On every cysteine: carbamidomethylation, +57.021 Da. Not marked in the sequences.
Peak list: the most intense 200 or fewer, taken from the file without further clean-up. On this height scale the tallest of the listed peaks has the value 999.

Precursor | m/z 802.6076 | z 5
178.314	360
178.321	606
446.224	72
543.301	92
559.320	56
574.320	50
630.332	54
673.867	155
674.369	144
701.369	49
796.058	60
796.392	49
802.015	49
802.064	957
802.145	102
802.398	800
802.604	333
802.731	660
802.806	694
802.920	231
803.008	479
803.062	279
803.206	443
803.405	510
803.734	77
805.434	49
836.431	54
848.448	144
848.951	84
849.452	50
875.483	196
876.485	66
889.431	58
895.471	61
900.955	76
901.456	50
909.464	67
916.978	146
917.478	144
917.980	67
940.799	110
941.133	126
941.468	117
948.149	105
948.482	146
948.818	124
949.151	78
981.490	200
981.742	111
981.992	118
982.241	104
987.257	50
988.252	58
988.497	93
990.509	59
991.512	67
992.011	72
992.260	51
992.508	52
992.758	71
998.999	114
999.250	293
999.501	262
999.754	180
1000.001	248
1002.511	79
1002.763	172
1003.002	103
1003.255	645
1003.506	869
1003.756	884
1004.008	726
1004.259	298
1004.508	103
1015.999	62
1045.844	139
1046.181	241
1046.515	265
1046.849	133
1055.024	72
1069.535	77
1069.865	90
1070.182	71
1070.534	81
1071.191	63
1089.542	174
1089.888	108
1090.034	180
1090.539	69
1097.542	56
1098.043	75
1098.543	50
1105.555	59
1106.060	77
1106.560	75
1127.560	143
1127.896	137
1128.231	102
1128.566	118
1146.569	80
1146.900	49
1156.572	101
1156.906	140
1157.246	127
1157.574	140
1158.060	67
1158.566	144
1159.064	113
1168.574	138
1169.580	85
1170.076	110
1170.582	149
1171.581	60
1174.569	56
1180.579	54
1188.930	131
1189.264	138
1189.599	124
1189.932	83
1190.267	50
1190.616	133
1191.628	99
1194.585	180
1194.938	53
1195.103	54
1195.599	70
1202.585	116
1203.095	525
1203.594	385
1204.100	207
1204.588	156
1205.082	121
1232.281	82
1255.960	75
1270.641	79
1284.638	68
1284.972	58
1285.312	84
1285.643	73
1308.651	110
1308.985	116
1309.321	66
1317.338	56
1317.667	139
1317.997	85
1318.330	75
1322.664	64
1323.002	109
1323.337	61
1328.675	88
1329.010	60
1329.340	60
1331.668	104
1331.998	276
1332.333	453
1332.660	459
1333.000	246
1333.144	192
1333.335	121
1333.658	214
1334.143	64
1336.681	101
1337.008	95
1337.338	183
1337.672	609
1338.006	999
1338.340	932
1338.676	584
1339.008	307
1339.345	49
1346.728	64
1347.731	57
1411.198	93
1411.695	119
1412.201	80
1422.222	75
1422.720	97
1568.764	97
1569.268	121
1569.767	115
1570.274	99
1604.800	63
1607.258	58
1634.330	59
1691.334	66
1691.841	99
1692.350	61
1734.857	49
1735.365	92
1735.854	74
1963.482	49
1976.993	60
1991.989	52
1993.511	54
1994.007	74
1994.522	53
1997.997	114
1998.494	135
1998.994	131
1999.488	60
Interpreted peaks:
m/z 446.224: c4
m/z 543.301: z5
m/z 559.320: y5
m/z 574.320: c5
m/z 630.332: z6
m/z 673.867: c12(2+)
m/z 674.369: c12(2+) iso1
m/z 802.604: p(5+)
m/z 802.806: p(5+) iso1
m/z 803.008: p(5+) iso2
m/z 803.206: p(5+) iso3
m/z 836.431: z15(2+)
m/z 848.448: c15(2+)
m/z 848.951: c15(2+) iso1
m/z 849.452: c15(2+) iso2
m/z 875.483: c8
m/z 876.485: c8 iso1
m/z 900.955: z16(2+)
m/z 901.456: z16(2+) iso1
m/z 916.978: c16(2+)
m/z 917.478: c16(2+) iso1
m/z 917.980: c16(2+) iso2
m/z 940.799: z24(3+)
m/z 941.133: z24(3+) iso1
m/z 941.468: z24(3+) iso2
m/z 948.149: c25(3+)
m/z 948.482: c25(3+) iso1
m/z 948.818: c25(3+) iso2
m/z 949.151: c25(3+) iso3
m/z 1003.002: p(4+)
m/z 1015.999: z18(2+)
m/z 1045.844: z27(3+)
m/z 1046.181: z27(3+) iso1
m/z 1046.515: z27(3+) iso2
m/z 1046.849: z27(3+) iso3
m/z 1055.024: c18(2+)
m/z 1089.542: z19(2+)
m/z 1097.542: y19(2+)
m/z 1098.043: y19(2+) iso1
m/z 1098.543: y19(2+) iso2
m/z 1105.555: c19(2+)
m/z 1106.060: c19(2+) iso1
m/z 1106.560: c19(2+) iso2
m/z 1127.560: c29(3+)
m/z 1127.896: c29(3+) iso1
m/z 1128.231: c29(3+) iso2
m/z 1128.566: c29(3+) iso3
m/z 1156.572: c30(3+)
m/z 1156.906: c30(3+) iso1
m/z 1157.246: c30(3+) iso2
m/z 1157.574: c30(3+) iso3
m/z 1158.060: z20(2+)
m/z 1158.566: z20(2+) iso1
m/z 1159.064: z20(2+) iso2
m/z 1168.574: z10
m/z 1169.580: z10+1
m/z 1188.930: z31(3+)
m/z 1189.264: z31(3+) iso1
m/z 1189.599: z31(3+) iso2
m/z 1189.932: z31(3+) iso3
m/z 1190.616: c11
m/z 1191.628: c11 iso1
m/z 1284.638: c34(3+)
m/z 1284.972: c34(3+) iso1
m/z 1285.312: c34(3+) iso2
m/z 1285.643: c34(3+) iso3
m/z 1337.008: p(3+)
m/z 1337.338: p(3+) iso1
m/z 1337.672: p(3+) iso2
m/z 1338.006: p(3+) iso3
m/z 1346.728: c12
m/z 1347.731: c12 iso1
Candidate peptides:
#1 ADLEKLTSLSDRYVSHFETEGPHVLLYFDSVPTSR [probable]
Formula: C180H274N46O58
Theoretical neutral mass: 4007.9905 Da
Bonds covered: 15 of 34
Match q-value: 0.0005
Observed mass: 4008.002 Da
Stretches of unproven order: A1-E4, L6-S8, L9-D11, Y13-S15, G21-L25, L26-D29, V31-S34

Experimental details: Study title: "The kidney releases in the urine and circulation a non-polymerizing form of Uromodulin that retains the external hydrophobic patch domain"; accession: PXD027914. The sample analysed here came from Homo sapiens. The sample: method: Orbitrap Fusion Lumos, trypsin digest, EThcD. Proteins were proteolysed with trypsin. Which fragmentation method? EThcD.